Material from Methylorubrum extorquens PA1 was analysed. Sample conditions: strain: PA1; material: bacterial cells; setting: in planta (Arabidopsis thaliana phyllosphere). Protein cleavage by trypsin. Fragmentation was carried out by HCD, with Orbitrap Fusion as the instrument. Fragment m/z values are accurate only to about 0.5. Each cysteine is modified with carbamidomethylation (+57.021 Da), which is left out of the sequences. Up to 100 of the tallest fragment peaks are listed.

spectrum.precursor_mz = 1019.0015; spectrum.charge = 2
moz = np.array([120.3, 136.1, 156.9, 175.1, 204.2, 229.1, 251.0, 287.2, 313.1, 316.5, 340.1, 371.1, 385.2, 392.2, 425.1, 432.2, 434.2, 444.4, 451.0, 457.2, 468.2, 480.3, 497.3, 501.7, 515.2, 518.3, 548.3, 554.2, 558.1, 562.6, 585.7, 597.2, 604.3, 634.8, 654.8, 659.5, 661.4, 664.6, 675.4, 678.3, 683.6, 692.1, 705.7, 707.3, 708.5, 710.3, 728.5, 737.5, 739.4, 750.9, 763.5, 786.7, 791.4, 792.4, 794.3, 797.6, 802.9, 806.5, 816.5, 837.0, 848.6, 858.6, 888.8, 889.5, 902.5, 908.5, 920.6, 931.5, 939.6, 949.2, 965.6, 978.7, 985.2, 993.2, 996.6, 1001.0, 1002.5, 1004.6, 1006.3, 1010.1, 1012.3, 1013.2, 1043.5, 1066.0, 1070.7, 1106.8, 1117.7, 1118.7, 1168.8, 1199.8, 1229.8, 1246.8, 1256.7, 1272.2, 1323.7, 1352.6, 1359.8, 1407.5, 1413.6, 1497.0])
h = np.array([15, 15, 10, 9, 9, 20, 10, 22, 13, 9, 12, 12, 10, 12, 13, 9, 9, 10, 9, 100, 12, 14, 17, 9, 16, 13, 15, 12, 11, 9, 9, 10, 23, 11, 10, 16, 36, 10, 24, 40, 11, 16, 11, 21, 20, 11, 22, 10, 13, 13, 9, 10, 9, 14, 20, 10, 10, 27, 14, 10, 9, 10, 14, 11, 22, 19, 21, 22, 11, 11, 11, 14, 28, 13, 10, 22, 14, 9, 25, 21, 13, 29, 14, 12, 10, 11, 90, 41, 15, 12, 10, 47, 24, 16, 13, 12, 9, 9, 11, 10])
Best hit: DLNGDYIEPLTTTFPANR
Assignment confidence: 99%
Molecular formula: C90H137N23O31
Precursor error: +1.6 ppm
Explained intensity: 35%
Backbone bonds with an ion: 9 of 17
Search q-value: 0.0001
Taxon: Methylorubrum extorquens
Stretches of unproven order: D1-L2, N3-D5, P9-T11, P15-N17
Peak identities: immonium Y 136.1, y1 175.1, b2 229.1, y4 457.2, b5-H2O 497.3, b5 515.2, y5 604.3, b6-NH3 661.4, b6 678.3, a7 763.5, b7 791.4, y7 806.5, y8-H2O 889.5, b8-H2O 902.5, b8 920.6, p-H2O++ 1010.1, y10 1117.7, y10 isotope 1118.7, y11 1246.8, y12 1359.8